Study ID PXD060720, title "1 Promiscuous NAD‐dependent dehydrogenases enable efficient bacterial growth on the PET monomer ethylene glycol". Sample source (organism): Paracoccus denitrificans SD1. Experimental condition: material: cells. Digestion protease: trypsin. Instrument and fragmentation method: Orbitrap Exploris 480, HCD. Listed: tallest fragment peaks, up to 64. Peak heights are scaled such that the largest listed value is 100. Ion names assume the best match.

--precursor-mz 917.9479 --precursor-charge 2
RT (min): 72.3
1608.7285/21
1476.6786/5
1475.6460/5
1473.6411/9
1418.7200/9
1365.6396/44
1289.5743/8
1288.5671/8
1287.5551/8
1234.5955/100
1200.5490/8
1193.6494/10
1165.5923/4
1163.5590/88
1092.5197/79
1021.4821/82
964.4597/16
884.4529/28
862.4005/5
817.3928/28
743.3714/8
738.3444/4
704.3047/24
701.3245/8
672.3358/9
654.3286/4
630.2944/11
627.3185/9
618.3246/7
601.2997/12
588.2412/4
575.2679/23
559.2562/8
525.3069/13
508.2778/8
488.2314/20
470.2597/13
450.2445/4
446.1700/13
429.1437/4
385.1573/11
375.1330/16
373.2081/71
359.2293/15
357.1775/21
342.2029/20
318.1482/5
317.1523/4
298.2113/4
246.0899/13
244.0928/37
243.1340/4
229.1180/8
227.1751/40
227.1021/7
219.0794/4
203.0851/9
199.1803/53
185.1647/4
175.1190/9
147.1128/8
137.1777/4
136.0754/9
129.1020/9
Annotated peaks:
y1 +K 147.1128
y3 +PE 373.2081
y4 +D 488.2314
y5 +S 575.2679
y6 +E 704.3047
y7 +I 817.3928
y8 +F 964.4597
y9 +G 1021.4821
y10 +A 1092.5197
y11 +A 1163.5590
y12 +A 1234.5955
y13 +M 1365.6396
y15 +DQ 1608.7285
b2 +LL 227.1751
b3 +D 342.2029
b4 +Q 470.2597
b5 +M 601.2997
b6 +A 672.3358
b7 +A 743.3714
y1-18 129.1020
y14-17 1476.6786
y14-18^2 738.3444
b6-18 654.3286
a2 199.1803
internal MA 203.0851
internal PE 227.1021
internal LD 229.1180
internal IE 243.1340
internal DQ 244.0928
internal LDQ 357.1775
internal DQM 375.1330
internal DQMA 446.1700
Peptide candidates:
1. LLDQMAAAGFIESDPEK, probability 99%
Mods: none
Calculated monoisotopic mass: 1833.8819 Da
Error: -0.3 ppm
Backbone bonds with an ion: 14 of 16
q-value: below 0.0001